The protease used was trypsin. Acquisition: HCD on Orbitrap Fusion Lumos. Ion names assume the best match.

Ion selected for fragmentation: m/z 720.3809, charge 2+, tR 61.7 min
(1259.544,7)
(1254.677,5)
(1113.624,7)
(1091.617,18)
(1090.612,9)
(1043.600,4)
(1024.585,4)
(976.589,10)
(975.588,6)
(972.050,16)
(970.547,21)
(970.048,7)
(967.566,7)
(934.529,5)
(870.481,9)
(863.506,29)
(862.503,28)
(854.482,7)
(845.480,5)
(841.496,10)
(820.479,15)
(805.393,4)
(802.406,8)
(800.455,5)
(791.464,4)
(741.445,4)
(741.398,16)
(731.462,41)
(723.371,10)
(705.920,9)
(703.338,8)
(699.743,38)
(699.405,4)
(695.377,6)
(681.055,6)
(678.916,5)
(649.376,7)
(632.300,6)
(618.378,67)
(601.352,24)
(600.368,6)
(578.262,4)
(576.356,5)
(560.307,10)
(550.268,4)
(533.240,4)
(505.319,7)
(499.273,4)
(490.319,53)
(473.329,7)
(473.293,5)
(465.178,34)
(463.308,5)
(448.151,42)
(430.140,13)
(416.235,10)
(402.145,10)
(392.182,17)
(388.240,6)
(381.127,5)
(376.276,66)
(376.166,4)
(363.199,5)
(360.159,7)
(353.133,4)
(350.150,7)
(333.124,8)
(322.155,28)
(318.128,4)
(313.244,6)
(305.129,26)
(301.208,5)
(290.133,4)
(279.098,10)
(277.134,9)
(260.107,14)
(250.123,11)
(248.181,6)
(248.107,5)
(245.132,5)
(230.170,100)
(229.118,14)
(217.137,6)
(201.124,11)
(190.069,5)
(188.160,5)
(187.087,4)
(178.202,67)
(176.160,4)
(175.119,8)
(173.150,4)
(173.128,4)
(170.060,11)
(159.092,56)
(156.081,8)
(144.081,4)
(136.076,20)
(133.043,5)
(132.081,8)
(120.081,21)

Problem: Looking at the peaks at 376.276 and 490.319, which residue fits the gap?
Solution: Gap: 114.043 | Match: asparagine (N) | Residue mass: 114.043

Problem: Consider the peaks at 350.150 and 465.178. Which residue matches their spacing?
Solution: A difference of 115.028 is observed; it matches aspartate (D), residue mass 115.027.

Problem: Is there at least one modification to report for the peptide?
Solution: Yes. Reportable: a TMT 6/10/11-plex tag on K9.

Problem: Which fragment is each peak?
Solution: 376.276 [y1 +K[TMT6plex]], 490.319 [y2 +N], 618.378 [y3 +Q], 731.462 [y4 +I], 862.503 [y5 +M], 975.588 [y6 +L], 1090.612 [y7 +D], 350.150 [b2 +WY], 465.178 [b3 +D], 578.262 [b4 +L], 473.293 [y2-NH3], 600.368 [y3-H2O], 601.352 [y3-NH3], 845.480 [y5-NH3], 322.155 [a2], 550.268 [a4], 360.159 [DLM internal], 392.182 [YDL internal], 136.076 [imm Y], 159.092 [imm W], 230.170 [intact tag], 863.506 [y5 isotope]

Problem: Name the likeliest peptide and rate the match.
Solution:
#1 WYDLMIQNK[TMT6plex]: very strong

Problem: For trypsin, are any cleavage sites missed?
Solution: There are none.

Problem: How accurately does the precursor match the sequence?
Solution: The m/z should be 720.3814 in theory, so the error is -0.6 ppm.

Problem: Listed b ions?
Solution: b2, b3 and b4.